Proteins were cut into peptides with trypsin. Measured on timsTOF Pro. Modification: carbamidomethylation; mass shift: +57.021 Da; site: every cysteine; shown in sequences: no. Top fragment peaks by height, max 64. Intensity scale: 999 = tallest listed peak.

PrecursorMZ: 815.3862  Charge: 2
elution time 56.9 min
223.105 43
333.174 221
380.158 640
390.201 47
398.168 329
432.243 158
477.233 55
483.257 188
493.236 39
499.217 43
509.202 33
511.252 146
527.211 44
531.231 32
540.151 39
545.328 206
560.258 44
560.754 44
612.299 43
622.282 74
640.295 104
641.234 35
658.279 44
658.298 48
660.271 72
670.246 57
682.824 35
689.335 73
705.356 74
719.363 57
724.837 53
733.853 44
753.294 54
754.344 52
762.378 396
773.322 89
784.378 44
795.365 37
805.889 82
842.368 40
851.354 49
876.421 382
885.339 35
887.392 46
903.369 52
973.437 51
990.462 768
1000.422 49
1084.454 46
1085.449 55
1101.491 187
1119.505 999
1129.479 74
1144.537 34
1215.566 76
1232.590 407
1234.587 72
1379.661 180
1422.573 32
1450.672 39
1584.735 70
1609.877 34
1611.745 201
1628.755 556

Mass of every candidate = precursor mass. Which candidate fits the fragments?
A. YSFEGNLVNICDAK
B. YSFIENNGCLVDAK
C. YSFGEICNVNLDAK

Answer: B

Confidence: 0.99
Peak labels:
ion	m/z
a(2)	223.105
y(3)	333.174
b(3)-H2O	380.158
int(FIE)	390.201
b(3)	398.168
y(4)	432.243
int(SFIE)	477.233
a(4)	483.257
b(4)-H2O	493.236
b(4)	511.252
y(5)	545.328
y(10)++	560.258
a(5)	612.299
b(5)-H2O	622.282
b(5)	640.295
y(6)	705.356
y(13)-H2O++	724.837
y(13)++	733.853
b(6)	754.344
y(7)	762.378
b(7)-NH3	851.354
y(8)	876.421
y(9)-NH3	973.437
y(9)	990.462
y(10)-H2O	1101.491
y(10)	1119.505
y(11)-NH3	1215.566
y(11)	1232.590
y(12)	1379.661